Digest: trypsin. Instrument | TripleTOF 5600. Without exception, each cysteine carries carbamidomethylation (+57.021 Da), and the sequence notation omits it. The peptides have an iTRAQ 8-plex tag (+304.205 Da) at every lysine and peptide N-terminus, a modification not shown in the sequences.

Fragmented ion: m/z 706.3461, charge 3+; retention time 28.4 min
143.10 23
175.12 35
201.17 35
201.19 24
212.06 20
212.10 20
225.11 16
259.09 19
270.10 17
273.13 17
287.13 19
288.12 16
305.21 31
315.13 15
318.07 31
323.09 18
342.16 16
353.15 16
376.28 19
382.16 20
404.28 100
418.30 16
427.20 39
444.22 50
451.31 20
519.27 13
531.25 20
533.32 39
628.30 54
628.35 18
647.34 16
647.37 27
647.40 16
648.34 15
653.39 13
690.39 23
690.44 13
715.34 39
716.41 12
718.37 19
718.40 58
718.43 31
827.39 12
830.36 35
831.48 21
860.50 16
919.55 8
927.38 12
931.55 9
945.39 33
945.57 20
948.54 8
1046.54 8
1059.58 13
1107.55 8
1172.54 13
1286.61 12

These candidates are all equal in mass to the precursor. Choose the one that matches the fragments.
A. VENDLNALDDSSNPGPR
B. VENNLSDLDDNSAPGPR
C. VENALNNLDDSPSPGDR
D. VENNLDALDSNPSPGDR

C, which is VENALNNLDDSPSPGDR. b and y ion matches: 3 for A, 3 for B, 13 for C and 6 for D.

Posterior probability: 99%
Interpreted peaks: 305.21 intact tag, 376.28 a1+, 404.28 b1+, 427.20 y4-NH3+, 444.22 y4+, 531.25 y5+, 533.32 b2+, 628.30 y6+, 647.37 b3+, 715.34 y7+, 718.40 b4+, 830.36 y8+, 831.48 b5+, 927.38 y9-H2O+, 945.39 y9+, 1059.58 b7+, 1172.54 y11+